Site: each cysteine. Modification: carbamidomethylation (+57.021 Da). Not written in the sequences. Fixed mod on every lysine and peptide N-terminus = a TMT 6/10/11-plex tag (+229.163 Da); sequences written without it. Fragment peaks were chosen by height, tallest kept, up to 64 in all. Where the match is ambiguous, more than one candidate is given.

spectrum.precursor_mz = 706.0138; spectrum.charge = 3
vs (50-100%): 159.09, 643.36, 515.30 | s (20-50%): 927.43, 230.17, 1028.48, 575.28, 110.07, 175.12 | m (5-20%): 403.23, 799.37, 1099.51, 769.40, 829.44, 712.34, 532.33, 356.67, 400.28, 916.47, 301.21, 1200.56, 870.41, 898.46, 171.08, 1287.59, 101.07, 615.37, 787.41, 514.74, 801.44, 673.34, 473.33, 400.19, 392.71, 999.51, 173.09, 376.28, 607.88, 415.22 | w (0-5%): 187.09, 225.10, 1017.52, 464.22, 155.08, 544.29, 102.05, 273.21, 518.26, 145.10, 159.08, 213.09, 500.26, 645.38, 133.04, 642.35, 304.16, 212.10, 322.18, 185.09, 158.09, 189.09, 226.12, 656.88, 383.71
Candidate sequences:
  AVDQWSTATGASHGDVER | very strong, 99%
Calculated monoisotopic mass: 2115.0184 Da; Intensity explained: 85%; Cleavages seen: 17 of 17; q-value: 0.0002; Protein match: Galectin-3-binding protein (Lgals3bp, O70513); Neutral mass: 2115.020 Da
Ions assigned: 101.07 imm(Q) | 102.05 imm(E) | 110.07 imm(H) | 145.10 internal TA-CO | 155.08 internal TA-H2O | 158.09 y1-NH3 | 159.08 internal TG | 159.09 imm(W) | 171.08 internal ST-H2O | 173.09 internal TA | 175.12 y1 | 189.09 internal ST | 225.10 internal SH | 230.17 whole tag | 273.21 a1 | 301.21 b1 | 304.16 y2 | 356.67 y6++ | 400.19 y7++ | 400.28 b2 | 403.23 y3 | 464.22 y9++ | 514.74 y10++ | 515.30 b3 | 518.26 y4 | 575.28 y5 | 615.37 a4 | 643.36 b4 | 712.34 y6 | 799.37 y7 | 801.44 a5 | 829.44 b5 | 870.41 y8 | 898.46 b6-H2O | 916.47 b6 | 927.43 y9 | 999.51 b7-H2O | 1017.52 b7 | 1028.48 y10 | 1099.51 y11 | 1200.56 y12 | 1287.59 y13

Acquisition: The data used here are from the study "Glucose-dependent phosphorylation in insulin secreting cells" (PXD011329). organism=Rattus norvegicus. The sample: strain: INS-1E; material: cell lysate; medium: Krebs-Ringer bicarbonate HEPES buffer; extract: TiO2 phosphopeptide-enriched; multiplexed conditions: high glucose 16.7 mM and low glucose 2.5 mM at 5, 30 and 60 min. Cleavage enzyme: trypsin. Data acquired on LTQ Orbitrap Elite.